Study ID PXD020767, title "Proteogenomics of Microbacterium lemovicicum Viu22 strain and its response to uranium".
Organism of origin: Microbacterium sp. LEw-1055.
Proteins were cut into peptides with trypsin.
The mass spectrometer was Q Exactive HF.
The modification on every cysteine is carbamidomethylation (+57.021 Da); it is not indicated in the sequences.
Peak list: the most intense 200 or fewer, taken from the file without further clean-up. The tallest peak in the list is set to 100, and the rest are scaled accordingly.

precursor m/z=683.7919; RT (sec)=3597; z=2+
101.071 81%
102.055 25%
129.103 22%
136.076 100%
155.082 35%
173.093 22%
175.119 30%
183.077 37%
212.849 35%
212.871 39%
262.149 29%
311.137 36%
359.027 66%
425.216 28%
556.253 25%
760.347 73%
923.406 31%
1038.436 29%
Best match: EAQDYGFMYSR [99%]
PTMs: none | Molecular formula: C60H83N15O20S | Mass error: +2.4 ppm | Explained intensity: 73% | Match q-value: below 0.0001
Labelled peaks: 101.071 (Q immonium); 102.055 (a1); 136.076 (Y immonium); 173.093 (a2); 175.119 (y1); 183.077 (b2-18); 262.149 (y2); 311.137 (b3-18); 425.216 (y3); 556.253 (y4); 760.347 (y6); 923.406 (y7); 1038.436 (y8)